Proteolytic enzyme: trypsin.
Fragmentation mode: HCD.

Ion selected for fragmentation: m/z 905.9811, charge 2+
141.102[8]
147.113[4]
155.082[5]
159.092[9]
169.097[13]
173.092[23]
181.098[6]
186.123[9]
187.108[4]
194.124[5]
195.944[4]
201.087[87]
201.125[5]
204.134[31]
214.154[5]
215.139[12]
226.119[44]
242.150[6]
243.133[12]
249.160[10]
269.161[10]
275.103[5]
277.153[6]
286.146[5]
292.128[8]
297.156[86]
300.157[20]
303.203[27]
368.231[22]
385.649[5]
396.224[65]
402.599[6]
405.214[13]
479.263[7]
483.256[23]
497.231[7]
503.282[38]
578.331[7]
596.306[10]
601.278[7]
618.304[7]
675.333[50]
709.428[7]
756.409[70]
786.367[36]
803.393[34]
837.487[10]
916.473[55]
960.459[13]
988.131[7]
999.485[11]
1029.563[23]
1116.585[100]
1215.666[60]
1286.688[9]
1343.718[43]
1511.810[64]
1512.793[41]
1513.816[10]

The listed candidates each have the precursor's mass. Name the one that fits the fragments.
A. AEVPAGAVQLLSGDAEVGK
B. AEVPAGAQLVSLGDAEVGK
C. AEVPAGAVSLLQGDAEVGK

AEVPAGAVSLLQGDAEVGK, choice C. Looking at matched b and y ions, we get 15 for A, 14 for B and 18 for C.

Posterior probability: 99%
Fragment assignments: internal PA-CO 141.102, y1 147.113, internal PA 169.097, a2 173.092, y2-H2O 186.123, y2-NH3 187.108, b2 201.087, internal SL 201.125, y2 204.134, internal LQ-CO 214.154, internal PAG 226.119, internal LQ 242.150, internal PAGA 297.156, b3 300.157, y3 303.203, internal PAGAV 396.224, internal PAGAVS 483.256, y5 503.282, b7 596.306, y6-NH3 601.278, y6 618.304, y7 675.333, y16++ 756.409, y8-NH3 786.367, y8 803.393, y9 916.473, y10 1029.563, y11 1116.585, y12 1215.666, y13 1286.688, y14 1343.718, y16 1511.810